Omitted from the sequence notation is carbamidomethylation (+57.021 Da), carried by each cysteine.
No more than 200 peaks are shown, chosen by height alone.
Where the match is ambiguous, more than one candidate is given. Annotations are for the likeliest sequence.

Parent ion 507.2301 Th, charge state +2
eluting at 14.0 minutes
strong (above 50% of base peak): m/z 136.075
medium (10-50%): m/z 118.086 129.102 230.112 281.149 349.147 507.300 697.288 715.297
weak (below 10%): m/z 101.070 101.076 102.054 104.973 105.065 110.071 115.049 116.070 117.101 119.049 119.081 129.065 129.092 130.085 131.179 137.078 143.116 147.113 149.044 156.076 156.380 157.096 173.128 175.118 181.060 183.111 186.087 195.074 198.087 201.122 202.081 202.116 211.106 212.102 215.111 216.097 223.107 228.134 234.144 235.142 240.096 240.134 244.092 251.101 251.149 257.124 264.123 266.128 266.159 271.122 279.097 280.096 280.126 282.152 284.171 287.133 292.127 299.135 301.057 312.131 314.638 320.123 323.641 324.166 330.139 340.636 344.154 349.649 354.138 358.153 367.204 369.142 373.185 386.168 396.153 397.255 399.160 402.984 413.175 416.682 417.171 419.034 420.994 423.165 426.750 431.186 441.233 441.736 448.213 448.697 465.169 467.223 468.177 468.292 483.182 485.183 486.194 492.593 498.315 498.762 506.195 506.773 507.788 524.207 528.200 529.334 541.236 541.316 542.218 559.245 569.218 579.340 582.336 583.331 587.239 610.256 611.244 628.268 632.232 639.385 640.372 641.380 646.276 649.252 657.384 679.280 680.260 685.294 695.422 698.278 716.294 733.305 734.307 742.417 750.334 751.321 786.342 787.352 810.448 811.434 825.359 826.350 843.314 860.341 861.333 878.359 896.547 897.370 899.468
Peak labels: [(118.086, "y1+ +V"), (281.149, "y2+ +Y"), (230.112, "b2+ +TQ"), (287.133, "b3+ +G"), (344.154, "b4+ +G"), (431.186, "b5+ +S"), (559.245, "b6+ +Q"), (646.276, "b7+ +S"), (733.305, "b8+ +S"), (212.102, "b2-H2O+"), (413.175, "b5-H2O+"), (541.236, "b6-H2O+"), (542.218, "b6-NH3+"), (628.268, "b7-H2O+"), (715.297, "b8-H2O+"), (878.359, "b9-H2O+"), (202.116, "a2+"), (115.049, "internal GG"), (186.087, "internal QG"), (198.087, "internal SQ-H2O"), (202.081, "internal GGS"), (216.097, "internal SQ"), (223.107, "internal SY-CO"), (251.101, "internal SY"), (330.139, "internal QGGS"), (101.070, "imm. Q"), (136.075, "imm. Y"), (137.078, "imm. Y iso1"), (282.152, "y2+ iso1"), (716.294, "b8-H2O+ iso1"), (734.307, "b8+ iso1")]
Top candidate: TQGGSQSSYV, very high, 99%
Formula: C41H64N12O18
Error: -0.5 ppm
Matched intensity: 41%
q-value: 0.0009
Source protein: Semenogelin-2 (SEMG2, Q02383)
Protein positions: 186-195
Termini: one end was not made by the enzyme
Order not fixed by the main ion series: T1-Q2

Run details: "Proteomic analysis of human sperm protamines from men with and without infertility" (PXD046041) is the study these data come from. Sample origin: Homo sapiens. Experimental condition: material: sperm; extract: acid-extracted protamines, gel bands of protamine 1 and 2. The protease used was trypsin. Instrument: Orbitrap Fusion Lumos.